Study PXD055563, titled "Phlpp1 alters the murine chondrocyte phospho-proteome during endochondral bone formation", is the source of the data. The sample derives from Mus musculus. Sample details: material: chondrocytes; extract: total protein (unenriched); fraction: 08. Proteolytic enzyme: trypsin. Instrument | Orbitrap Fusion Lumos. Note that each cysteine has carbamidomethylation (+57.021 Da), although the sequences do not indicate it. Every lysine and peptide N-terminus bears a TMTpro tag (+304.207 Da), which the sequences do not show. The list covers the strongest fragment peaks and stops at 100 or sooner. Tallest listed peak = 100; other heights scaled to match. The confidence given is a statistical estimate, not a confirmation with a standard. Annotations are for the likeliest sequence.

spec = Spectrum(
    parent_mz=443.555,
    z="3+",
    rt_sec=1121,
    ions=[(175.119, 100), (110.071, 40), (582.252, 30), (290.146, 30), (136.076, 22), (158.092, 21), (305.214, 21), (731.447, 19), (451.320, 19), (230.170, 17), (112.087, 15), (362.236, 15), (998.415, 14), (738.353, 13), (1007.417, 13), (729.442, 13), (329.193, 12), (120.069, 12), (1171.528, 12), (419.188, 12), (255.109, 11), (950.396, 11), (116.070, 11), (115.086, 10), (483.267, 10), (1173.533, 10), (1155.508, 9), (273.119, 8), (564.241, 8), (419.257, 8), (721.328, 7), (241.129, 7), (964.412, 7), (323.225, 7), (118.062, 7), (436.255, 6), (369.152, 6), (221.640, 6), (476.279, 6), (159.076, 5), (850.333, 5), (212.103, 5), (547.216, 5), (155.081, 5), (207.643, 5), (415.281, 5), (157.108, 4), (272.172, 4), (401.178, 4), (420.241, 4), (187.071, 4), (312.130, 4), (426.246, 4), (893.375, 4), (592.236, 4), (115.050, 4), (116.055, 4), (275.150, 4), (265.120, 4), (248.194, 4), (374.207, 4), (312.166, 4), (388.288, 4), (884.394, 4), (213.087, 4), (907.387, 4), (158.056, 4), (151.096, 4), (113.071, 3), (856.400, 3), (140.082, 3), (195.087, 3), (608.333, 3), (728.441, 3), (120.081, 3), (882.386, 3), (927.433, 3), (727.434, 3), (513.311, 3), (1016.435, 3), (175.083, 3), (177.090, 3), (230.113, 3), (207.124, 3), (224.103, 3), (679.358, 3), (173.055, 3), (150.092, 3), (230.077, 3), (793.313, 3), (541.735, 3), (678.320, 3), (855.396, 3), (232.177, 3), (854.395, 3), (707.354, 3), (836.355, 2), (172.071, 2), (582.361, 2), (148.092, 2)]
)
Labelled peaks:
mz,ion
112.087,Imm-R-NH3
136.076,Imm-Y
157.108,y1-H2O
158.092,y1-NH3
175.119,y1
230.077,int. GGD
273.119,y2-NH3
290.146,y2
305.214,cleaved tag
362.236,b1
374.207,b5 2+
401.178,y3-H2O
419.188,y3
419.257,b2
476.279,b3
564.241,y4-H2O
582.252,y4
721.328,y5-NH3
738.353,y5
836.355,y6-NH3
893.375,y7-NH3
950.396,y8-NH3
Best candidate: GGGDRYEDR
Conf.: very high
Other candidates: -
Modified residues: only the fixed ones; Share of listed intensity explained: 43%; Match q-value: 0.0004; Source protein: Eukaryotic translation initiation factor 4B (Eif4b, Q8BGD9); Residues: 293-301
Probable co-eluting peptide: DGTEHGPGPR/3 at m/z 442.90, with y2 272.172, y3 329.193, y4 426.246, y5 483.267, b4 707.354